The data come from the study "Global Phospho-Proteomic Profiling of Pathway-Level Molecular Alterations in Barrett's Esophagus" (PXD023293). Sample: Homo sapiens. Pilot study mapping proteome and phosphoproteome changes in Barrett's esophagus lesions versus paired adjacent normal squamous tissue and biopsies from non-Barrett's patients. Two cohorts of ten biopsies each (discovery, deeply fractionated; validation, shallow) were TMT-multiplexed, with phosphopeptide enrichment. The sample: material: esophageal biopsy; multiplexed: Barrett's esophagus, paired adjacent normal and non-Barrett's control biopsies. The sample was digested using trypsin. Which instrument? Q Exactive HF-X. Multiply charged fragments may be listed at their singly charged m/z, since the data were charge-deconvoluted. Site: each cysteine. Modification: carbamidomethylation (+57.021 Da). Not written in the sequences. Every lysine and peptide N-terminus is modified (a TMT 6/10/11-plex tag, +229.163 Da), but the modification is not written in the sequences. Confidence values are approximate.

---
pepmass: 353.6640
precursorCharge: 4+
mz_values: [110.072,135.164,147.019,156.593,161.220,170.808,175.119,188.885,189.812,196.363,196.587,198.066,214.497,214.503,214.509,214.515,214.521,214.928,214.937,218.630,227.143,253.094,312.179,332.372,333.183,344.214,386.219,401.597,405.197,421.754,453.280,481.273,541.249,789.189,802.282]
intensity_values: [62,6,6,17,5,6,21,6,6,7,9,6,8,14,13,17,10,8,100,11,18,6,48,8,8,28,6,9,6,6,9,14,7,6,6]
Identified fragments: 175.119 = y1 +R, 312.179 = y2 +H, 156.593 = y2^2, 541.249 = y5 +GGD, 344.214 = b1 +N, 481.273 = b2 +H, 453.280 = a2, 110.072 = immonium H
Proposed sequence: NHM[Oxidation]ENGGDHR
Estimated confidence: 99%
Mods: oxidation on M3
Elemental formula: C52[13C]4H87N20[15N]O20S
Monoisotopic mass: 1410.6261 Da
Mass error: +0.5 ppm
Explained intensity: 39%
Bonds covered: 5 of 9
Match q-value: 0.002
Source protein: Tripartite motif-containing protein 29 (TRIM29, Q14134)
Residues: 440-449
Protein's organism: Homo sapiens